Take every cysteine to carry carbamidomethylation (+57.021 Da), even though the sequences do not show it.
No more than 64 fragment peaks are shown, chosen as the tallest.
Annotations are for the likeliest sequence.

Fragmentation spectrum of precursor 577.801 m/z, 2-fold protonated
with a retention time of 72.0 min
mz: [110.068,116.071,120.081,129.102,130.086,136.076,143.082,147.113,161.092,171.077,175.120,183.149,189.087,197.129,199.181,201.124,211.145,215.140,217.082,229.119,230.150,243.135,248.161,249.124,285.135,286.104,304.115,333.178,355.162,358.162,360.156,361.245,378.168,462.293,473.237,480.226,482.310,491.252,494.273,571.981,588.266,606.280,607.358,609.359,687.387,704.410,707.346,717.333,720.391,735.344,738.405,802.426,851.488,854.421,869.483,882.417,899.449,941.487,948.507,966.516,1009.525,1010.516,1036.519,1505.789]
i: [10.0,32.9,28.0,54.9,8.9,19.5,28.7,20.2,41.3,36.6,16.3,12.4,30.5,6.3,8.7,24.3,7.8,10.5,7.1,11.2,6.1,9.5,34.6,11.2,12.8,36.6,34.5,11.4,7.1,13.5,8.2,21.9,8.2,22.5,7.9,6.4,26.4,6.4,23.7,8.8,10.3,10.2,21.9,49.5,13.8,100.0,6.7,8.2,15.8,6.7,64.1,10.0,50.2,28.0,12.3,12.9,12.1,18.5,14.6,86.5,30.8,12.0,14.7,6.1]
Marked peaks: nothing assigned
Interpretation: none found

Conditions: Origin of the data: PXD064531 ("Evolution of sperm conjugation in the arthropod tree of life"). Sample details: organism: Cuerna striata; material: spermatostyles (pooled from several males); extract: SDS-PAGE gel slice, in-gel tryptic digest; fraction: gel slice 2. Proteins were proteolysed with trypsin. MS/MS acquired on Orbitrap Fusion Lumos.